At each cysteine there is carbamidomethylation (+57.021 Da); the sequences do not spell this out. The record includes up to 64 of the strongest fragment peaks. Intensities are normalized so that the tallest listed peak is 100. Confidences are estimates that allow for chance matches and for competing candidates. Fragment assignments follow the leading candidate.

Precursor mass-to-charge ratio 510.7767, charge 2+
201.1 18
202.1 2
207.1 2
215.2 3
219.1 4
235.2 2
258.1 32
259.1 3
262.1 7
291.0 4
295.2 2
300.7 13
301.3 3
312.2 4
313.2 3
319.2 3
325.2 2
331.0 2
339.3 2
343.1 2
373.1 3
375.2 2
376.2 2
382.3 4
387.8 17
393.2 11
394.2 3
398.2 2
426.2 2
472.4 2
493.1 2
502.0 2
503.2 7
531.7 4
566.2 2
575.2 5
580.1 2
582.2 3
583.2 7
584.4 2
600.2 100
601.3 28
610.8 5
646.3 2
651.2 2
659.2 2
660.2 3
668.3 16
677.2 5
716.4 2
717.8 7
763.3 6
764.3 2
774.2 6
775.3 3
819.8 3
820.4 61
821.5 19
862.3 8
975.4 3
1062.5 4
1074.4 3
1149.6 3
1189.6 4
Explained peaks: 201.1 b2, 258.1 b3, 300.7 y5++, 382.3 y6++, 393.2 a4, 398.2 y3-H2O, 503.2 y4, 582.2 y5-H2O, 583.2 y5-NH3, 584.4 y5-NH3 iso1, 600.2 y5, 601.3 y5 iso1, 763.3 y6, 764.3 y6 iso1, 820.4 y7, 821.5 y7 iso1
Peptide call: SLGYPSQIR
Estimated confidence: almost certain, 99%
Runners-up: -
Modified residues: none; Matched intensity: 64%; Cleavages seen: 4 of 8; Protein: 3-dehydroquinate synthase (aroB, P31102); Species: Bacillus subtilis; Observed mass: 1019.539 Da; Order taken from the database: S1-L2, S6-R9

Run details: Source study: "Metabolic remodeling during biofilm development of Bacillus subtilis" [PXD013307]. The specimen is from Bacillus subtilis subsp. subtilis NCIB 3610 = ATCC 6051 = DSM 10. Digestion: trypsin. Ion dissociation was performed by HCD. Fragment tolerance: 0.5 m/z.